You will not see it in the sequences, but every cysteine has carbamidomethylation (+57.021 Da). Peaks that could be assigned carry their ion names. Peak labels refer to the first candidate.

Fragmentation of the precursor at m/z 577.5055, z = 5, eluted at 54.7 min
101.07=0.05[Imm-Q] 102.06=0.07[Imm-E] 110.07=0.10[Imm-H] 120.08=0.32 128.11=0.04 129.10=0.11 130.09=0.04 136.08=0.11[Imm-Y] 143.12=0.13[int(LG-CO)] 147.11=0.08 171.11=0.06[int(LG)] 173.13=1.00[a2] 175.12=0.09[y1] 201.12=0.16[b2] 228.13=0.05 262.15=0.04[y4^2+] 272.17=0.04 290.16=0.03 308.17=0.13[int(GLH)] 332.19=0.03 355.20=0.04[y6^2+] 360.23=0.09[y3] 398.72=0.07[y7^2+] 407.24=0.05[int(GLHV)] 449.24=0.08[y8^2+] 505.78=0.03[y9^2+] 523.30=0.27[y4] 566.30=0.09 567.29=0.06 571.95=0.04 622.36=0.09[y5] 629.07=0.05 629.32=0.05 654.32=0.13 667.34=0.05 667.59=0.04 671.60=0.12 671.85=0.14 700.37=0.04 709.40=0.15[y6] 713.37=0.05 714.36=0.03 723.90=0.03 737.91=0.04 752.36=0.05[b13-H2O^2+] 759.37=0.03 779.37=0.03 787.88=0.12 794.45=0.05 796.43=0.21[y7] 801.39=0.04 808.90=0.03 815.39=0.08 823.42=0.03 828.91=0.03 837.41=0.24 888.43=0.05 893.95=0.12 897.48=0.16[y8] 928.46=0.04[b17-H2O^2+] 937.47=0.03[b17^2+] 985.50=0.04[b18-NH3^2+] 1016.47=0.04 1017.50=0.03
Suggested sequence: SLGLHVNEEEQERPVGVLTSSVYGKR
Assignment confidence: 0.90
Modified residues: none
Backbone bonds with an ion: 9 of 25
Source protein: Cilia- and flagella-associated protein 90 (CFAP90, A4QMS7)
Species: Homo sapiens
Residues whose order the peaks leave open: S1-L2, G3-V17, G24-K25

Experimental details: The biological material was derived from Homo sapiens. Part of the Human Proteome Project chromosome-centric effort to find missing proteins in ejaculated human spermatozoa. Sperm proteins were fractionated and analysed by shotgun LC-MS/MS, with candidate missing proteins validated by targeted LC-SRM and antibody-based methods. Proteolytic enzyme: trypsin. Fragmented using HCD.